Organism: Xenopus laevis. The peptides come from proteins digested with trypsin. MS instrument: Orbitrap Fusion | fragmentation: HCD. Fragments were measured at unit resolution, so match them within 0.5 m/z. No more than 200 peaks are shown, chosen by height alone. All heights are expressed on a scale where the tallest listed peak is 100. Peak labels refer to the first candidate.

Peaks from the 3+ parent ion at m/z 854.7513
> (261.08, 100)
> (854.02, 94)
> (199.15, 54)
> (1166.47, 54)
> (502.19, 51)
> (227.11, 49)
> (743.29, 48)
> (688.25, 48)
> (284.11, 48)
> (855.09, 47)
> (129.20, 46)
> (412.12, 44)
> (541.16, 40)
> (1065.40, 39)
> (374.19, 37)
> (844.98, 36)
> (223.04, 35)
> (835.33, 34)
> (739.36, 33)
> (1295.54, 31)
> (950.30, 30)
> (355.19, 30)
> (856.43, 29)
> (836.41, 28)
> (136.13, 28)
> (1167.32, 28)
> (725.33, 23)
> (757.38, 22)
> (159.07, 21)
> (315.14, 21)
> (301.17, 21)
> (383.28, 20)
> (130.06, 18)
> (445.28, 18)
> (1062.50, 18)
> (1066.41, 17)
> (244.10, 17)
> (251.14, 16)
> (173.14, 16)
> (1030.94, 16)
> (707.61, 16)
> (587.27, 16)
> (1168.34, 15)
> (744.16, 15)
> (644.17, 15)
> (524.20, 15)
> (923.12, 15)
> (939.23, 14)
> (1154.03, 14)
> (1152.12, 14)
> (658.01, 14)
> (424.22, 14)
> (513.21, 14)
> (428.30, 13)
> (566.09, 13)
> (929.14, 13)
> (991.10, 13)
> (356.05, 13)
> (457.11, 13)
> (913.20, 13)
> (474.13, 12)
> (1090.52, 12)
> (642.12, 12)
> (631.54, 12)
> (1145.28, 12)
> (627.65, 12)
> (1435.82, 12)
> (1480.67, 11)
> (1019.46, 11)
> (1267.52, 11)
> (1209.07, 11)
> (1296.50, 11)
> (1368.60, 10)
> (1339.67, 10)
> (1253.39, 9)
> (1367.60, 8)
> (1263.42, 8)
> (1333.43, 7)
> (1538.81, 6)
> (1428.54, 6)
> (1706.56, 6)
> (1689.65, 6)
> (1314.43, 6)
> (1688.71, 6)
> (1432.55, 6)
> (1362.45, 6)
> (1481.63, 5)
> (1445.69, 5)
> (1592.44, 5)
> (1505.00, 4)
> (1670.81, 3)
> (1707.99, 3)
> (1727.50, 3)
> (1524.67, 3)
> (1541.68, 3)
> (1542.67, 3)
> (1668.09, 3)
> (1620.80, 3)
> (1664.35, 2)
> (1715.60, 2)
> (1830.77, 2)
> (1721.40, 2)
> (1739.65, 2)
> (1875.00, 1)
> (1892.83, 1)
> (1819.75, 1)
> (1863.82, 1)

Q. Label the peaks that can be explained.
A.
- 159.07: Imm-W
- 199.15: a2
- 223.04: y5²⁺
- 227.11: b2
- 244.10: y3-NH3
- 261.08: y3
- 284.11: b3
- 355.19: a4
- 374.19: y4
- 383.28: b4
- 445.28: y5
- 502.19: y6
- 513.21: a6
- 541.16: b6
- 688.25: y7
- 725.33: b8-H2O
- 743.29: b8
- 744.16: b8 iso1
- 835.33: y8
- 844.98: y16-H2O²⁺
- 950.30: y9
- 1030.94: b19²⁺
- 1065.40: y10
- 1066.41: y10 iso1
- 1090.52: y21²⁺
- 1166.47: y11
- 1167.32: y11 iso1
- 1267.52: b13
- 1295.54: y12
- 1296.50: y12 iso1
- 1480.67: y14
- 1481.63: y14 iso1
- 1688.71: y16-H2O
- 1706.56: y16
- 1819.75: y17

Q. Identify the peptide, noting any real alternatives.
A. ILGVSASDIPEGQETDDFWGAIGGK, 0.99

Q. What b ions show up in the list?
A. b2, b3, b4, b6, b8, b13 and b19.

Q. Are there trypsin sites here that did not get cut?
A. There are none.

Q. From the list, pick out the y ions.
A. y3, y4, y5, y6, y7, y8, y9, y10, y11, y12, y14, y16, y17 and y21.